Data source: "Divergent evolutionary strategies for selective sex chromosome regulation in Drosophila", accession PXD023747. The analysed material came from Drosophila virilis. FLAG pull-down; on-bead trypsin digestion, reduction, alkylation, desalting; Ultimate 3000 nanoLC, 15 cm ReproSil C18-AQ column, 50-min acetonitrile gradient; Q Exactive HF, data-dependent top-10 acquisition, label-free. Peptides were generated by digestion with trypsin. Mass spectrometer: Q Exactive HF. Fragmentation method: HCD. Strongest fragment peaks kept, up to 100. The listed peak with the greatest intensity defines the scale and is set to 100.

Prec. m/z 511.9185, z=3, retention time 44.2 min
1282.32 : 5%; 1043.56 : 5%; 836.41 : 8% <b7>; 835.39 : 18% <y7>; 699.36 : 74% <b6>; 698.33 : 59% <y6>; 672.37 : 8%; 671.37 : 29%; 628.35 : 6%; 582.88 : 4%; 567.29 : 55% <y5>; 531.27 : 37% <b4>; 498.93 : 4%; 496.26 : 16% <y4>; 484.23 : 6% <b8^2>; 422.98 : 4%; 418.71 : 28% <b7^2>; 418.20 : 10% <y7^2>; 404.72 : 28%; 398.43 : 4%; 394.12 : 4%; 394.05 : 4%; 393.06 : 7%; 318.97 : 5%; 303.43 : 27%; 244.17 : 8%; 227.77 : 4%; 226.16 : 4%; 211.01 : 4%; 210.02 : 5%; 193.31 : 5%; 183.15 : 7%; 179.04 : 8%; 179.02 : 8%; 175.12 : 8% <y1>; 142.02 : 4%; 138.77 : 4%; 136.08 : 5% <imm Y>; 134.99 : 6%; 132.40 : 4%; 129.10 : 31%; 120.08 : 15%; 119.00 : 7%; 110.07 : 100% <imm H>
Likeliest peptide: RITC(+57.02)PAHMAYGTR 0.99
Mods: carbamidomethylation on C4; Calculated mass: 1532.7340 Da; Explained intensity: 61%; Source protein: FK506-binding protein (Dvir\GJ14288, B4MBJ9); Position in protein: 325-337; Order not shown by the fragments: R1-C4, P5-A6, Y10-T12